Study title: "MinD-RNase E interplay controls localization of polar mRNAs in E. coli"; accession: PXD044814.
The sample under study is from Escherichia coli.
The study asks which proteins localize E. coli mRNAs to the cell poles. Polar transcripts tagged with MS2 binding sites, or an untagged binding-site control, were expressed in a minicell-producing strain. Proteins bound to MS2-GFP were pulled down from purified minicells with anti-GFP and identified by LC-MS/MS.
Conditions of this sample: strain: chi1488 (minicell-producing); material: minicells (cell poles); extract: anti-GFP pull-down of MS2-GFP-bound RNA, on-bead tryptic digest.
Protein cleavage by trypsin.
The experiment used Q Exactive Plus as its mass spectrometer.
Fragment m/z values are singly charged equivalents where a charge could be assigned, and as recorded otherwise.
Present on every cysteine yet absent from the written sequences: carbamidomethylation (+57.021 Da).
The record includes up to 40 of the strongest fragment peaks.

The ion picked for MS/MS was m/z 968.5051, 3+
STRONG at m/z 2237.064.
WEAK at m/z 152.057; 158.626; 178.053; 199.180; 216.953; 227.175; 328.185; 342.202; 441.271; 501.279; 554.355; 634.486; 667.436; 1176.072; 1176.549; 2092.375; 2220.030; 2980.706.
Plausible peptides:
* ILDVLIPPAKNNWGQTEQQQEPSAAR, tentative, 60%
Measured neutral mass: 2902.493 Da
Identified fragments:
199.180: a2
227.175: b2
328.185: LDV internal
342.202: b3
441.271: b4
501.279: y5
554.355: b5
667.436: b6
2220.030: y20-NH3
2237.064: y20